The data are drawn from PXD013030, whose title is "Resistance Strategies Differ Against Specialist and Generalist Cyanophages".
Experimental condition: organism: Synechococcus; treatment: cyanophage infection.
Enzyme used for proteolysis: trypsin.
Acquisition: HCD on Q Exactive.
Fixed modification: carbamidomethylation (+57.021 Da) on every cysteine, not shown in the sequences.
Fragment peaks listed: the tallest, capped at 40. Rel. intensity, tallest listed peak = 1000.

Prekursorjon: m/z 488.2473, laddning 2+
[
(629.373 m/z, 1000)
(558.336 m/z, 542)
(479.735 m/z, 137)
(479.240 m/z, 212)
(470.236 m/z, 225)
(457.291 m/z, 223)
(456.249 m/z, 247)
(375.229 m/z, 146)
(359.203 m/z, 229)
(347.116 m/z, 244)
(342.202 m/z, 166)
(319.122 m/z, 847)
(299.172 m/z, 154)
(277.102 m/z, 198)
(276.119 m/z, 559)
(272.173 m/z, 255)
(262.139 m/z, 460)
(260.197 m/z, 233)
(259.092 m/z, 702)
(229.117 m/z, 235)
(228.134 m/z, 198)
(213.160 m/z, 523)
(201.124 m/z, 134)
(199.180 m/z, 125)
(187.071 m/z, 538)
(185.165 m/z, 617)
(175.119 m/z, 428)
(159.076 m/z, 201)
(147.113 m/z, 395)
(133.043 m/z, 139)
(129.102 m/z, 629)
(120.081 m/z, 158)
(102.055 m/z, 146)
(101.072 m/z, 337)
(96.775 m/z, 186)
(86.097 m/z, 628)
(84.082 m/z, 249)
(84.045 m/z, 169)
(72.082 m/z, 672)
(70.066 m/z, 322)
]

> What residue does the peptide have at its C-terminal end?
R, arginine.

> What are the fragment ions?
y1 +R at 175.12, y2 +P at 272.17, y4 +GK at 457.29, y5 +T at 558.34, y6 +A at 629.37, b2 +CW at 347.12, a1 at 133.04, a2 at 319.12, p-H2O(2+) at 479.24, p-NH3(2+) at 479.74, immonium P at 70.07, immonium K-NH3 at 84.08

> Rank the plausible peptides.
CWATGKPR [high]

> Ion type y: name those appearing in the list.
y1, y2, y4, y5 and y6.